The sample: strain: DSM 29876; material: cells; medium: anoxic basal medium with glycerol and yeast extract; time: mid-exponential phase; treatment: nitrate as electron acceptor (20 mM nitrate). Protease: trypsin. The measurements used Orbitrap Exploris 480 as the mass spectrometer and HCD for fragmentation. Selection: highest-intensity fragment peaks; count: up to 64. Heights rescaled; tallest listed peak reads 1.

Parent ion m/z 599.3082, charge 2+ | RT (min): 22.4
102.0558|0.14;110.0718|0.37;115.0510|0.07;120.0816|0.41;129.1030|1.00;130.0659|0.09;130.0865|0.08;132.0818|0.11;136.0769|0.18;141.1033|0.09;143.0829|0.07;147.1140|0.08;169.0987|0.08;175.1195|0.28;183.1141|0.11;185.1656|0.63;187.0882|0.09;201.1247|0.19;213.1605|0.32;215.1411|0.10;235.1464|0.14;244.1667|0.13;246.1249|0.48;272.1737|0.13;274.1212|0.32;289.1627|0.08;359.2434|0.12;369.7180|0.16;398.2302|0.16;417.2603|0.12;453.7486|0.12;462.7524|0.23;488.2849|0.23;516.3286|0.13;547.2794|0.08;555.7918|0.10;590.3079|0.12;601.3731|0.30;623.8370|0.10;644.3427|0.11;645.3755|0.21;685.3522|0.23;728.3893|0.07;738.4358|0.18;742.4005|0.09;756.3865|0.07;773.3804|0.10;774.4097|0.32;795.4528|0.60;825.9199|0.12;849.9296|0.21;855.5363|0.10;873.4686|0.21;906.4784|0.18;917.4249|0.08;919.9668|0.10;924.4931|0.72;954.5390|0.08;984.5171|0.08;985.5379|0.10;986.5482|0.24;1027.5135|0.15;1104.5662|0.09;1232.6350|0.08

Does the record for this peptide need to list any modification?
No, none.

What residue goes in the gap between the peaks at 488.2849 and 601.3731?
The step is 113.0882; leucine or isoleucine (L/I) has residue mass 113.0841 and matches it.

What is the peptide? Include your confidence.
SWEGHLEALR (confident, 99%)

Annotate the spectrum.
* 175.1195 = y1
* 359.2434 = y3
* 488.2849 = y4
* 601.3731 = y5
* 738.4358 = y6
* 369.7180 = y6(2+)
* 795.4528 = y7
* 398.2302 = y7(2+)
* 924.4931 = y8
* 462.7524 = y8(2+)
* 555.7918 = y9(2+)
* 274.1212 = b2
* 906.4784 = y8-18
* 453.7486 = y8-18(2+)
* 547.2794 = y9-17(2+)
* 246.1249 = a2
* 590.3079 = p-18(2+)
* 102.0558 = E immonium
* 110.0718 = H immonium
Likely co-fragmented peptide: VLKELITDLHQGSSVEEVKNR (4+), giving b2 213.1605, y2 289.1627, y3 417.2603, y4 516.3286, y5 645.3755, y10 1104.5662, y11 1232.6350